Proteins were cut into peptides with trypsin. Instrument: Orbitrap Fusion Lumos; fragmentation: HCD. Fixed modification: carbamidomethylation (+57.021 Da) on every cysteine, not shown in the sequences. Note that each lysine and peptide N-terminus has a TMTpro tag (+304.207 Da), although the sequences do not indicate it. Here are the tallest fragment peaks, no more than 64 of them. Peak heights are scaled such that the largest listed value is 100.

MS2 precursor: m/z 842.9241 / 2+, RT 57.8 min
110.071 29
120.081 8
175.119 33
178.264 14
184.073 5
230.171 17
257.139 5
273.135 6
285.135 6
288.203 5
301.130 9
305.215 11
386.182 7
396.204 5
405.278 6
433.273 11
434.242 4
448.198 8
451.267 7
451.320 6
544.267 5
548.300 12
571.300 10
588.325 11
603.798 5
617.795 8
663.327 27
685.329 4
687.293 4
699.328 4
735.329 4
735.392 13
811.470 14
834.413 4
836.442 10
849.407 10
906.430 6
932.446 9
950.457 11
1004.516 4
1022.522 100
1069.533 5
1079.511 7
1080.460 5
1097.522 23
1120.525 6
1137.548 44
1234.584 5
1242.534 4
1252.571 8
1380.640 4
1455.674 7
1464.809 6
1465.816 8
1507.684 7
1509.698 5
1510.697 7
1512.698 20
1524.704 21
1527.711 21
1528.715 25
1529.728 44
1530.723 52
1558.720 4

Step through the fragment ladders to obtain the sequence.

In neutral form, the 2+ precursor at m/z 842.9241 has a mass of 1683.834 Da.

y ladder from the C-terminus, baseline water + proton = 19.018:
y1 175.119: +156.101 = R
y2 288.203: +113.084 = L/I
y3 451.267: +163.064 = Y
y4 588.325: +137.058 = H
y5 735.392: +147.067 = F
y6 836.442: +101.050 = T
y7 1022.522: +186.080 = W
y8 1137.548: +115.026 = D
y9 1252.571: +115.023 = D
Step from the last y ion to MH+: 432.27 = Q with the terminal +304.21

With a proton (1.007) as the starting point, the b ladder from the N-terminus reads:
b1 433.273: +432.266 = Q with the terminal +304.21
b2 548.300: +115.027 = D
b3 663.327: +115.027 = D
b4 849.407: +186.080 = W
b5 950.457: +101.050 = T
b6 1097.522: +147.065 = F
b7 1234.584: +137.062 = H
MH+ minus water minus the last b ion: 432.25 = residues not identified by this step

Match = QDDWTFHYLR, mass (calc.) = 1683.833 Da. The mass differences alone cannot distinguish L from I.

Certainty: 99%
Identified fragments: 110.071 (Imm-H), 120.081 (Imm-F), 175.119 (y1), 257.139 (int(FH-CO)), 273.135 (int(HY-CO)), 285.135 (int(FH)), 288.203 (y2), 301.130 (int(HY)), 305.215 (tag ion), 386.182 (int(TFH)), 405.278 (a1), 433.273 (b1), 434.242 (y3-NH3), 448.198 (int(FHY)), 451.267 (y3), 548.300 (b2), 571.300 (y4-NH3), 588.325 (y4), 617.795 (b7++), 663.327 (b3), 699.328 (b8++), 735.392 (y5), 834.413 (parent-NH3++), 836.442 (y6), 849.407 (b4), 932.446 (b5-H2O), 950.457 (b5), 1004.516 (y7-H2O), 1022.522 (y7), 1069.533 (a6), 1079.511 (b6-H2O), 1097.522 (b6), 1120.525 (y8-NH3), 1137.548 (y8), 1234.584 (b7), 1252.571 (y9)